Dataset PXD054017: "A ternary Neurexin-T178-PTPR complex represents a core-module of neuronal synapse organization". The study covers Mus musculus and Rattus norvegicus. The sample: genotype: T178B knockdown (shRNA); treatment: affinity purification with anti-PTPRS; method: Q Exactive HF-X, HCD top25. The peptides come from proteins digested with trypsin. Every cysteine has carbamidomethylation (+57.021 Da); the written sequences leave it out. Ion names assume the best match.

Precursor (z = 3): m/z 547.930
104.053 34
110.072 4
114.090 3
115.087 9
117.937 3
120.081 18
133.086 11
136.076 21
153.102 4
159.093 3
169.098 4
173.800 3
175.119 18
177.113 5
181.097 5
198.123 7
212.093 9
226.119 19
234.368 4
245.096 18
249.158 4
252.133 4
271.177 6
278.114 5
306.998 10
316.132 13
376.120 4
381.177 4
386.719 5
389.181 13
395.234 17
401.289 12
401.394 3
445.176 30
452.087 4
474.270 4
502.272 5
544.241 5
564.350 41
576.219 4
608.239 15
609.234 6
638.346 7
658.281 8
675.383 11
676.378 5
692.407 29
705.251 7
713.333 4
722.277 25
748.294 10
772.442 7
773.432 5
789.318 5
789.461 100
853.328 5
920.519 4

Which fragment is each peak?
175.119 → y1
401.289 → y3
564.350 → y4
692.407 → y5
789.461 → y6
395.234 → y6^2+
245.096 → b2
316.132 → b3
445.176 → b4
608.239 → b5
722.277 → b6
853.328 → b7
271.177 → y2-NH3
675.383 → y5-NH3
772.442 → y6-NH3
386.719 → y6-NH3^2+
181.097 → b2-CH4SO
252.133 → b3-CH4SO
381.177 → b4-CH4SO
544.241 → b5-CH4SO
658.281 → b6-CH4SO
705.251 → b6-NH3
789.318 → b7-CH4SO
198.123 → int. PQ-CO
226.119 → int. PQ
278.114 → int. YN
389.181 → int. PQY
104.053 → imm. M
136.076 → imm. Y

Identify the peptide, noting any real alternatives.
PM[+15.9949]AEYNMPQYILR (prob. 90%); P[+15.9949]MAEYNMPQYILR (prob. 5%)
Positional isomers that this scan does not fully resolve.

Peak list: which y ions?
y1, y3, y4, y5 and y6.

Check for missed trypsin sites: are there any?
There are none.

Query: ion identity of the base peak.
m/z 789.461 corresponds to y6, i.e. the last 6 residues (PQYILR), charge 1+.